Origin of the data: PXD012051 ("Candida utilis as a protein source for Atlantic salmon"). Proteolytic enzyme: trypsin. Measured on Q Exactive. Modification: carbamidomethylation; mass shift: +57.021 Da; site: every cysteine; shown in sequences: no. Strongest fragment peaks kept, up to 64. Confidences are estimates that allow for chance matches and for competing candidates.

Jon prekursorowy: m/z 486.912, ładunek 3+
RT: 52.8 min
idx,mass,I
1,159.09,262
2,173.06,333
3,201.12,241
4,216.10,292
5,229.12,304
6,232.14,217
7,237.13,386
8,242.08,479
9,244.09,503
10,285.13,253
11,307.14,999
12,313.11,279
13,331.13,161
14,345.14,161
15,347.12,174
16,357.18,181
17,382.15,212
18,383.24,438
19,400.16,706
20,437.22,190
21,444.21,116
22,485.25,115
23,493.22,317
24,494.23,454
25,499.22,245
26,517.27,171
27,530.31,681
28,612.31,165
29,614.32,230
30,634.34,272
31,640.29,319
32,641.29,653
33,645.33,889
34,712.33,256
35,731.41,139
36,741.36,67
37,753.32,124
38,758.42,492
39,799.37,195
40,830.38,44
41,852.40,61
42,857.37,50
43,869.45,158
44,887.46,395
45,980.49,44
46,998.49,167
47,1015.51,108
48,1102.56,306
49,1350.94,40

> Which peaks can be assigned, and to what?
{"383.24": "y3 +HVK", "530.31": "y4 +F", "645.33": "y5 +D", "758.42": "y6 +I", "887.46": "y7 +E", "1015.51": "y8 +Q", "1102.56": "y9 +S", "229.12": "b2 +ID", "357.18": "b3 +Q", "444.21": "b4 +S", "869.45": "y7-H2O", "998.49": "y8-NH3", "201.12": "a2", "313.11": "int DQS-H2O", "331.13": "int DQS", "345.14": "int SQE", "400.16": "int DFH"}

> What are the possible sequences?
IDQSQEIDFHVK (0.99)